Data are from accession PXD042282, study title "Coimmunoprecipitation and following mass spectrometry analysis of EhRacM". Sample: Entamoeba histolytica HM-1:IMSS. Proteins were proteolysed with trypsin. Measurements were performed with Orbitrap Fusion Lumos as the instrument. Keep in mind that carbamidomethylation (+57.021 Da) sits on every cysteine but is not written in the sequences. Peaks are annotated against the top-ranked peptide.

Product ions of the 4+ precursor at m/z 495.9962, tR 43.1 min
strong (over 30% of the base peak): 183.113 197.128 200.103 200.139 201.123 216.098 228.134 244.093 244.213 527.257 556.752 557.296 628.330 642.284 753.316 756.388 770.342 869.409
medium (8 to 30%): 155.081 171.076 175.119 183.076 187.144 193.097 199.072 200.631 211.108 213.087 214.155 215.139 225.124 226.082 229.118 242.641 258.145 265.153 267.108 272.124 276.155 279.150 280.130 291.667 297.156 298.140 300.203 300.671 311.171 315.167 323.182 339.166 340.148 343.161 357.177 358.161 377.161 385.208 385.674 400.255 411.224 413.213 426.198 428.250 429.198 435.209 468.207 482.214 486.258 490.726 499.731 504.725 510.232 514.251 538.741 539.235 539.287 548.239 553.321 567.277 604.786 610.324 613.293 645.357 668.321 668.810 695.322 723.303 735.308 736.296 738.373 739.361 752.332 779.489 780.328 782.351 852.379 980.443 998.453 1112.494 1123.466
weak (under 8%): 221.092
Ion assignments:
276.155: y2 +EK
413.213: y3 +H
527.257: y4 +N
642.284: y5 +D
770.342: y6 +Q
385.674: y6++
869.409: y7 +V
435.209: y7++
998.453: y8 +E
499.731: y8++
1112.494: y9 +N
556.752: y9++
613.293: y10++ +L
200.139: b2 +AK
315.167: b3 +D
428.250: b4 +L
557.296: b5 +E
279.150: b5++
628.330: b6 +A
756.388: b7 +Q
258.145: y2-H2O
510.232: y4-NH3
752.332: y6-H2O
753.316: y6-NH3
377.161: y6-NH3++
852.379: y7-NH3
980.443: y8-H2O
490.726: y8-H2O++
548.239: y9-NH3++
604.786: y10-NH3++
668.321: y11-H2O++
668.810: y11-NH3++
183.113: b2-NH3
297.156: b3-H2O
298.140: b3-NH3
411.224: b4-NH3
539.287: b5-H2O
610.324: b6-H2O
738.373: b7-H2O
739.361: b7-NH3
400.255: a4
200.103: internal AQ
201.123: internal DL-CO
216.098: internal NE-CO
226.082: internal NE-H2O
228.134: internal LN
229.118: internal DL
244.093: internal NE
267.108: internal HE
339.166: internal LNE-H2O
340.148: internal DLE-H2O
343.161: internal NEV
357.177: internal LNE
358.161: internal DLE
429.198: internal DLEA
486.258: internal KDLE
Potential peptides:
  AKDLEAQLNEVQDNHEK - near certain, 99%
Calculated monoisotopic mass: 1979.9548 Da | Error: +0.4 ppm | Matched intensity: 72% | Bonds covered: 14 of 16 | Source protein: Myosin heavy chain (EHI_110180, C4LU72) | Protein positions: 1302-1318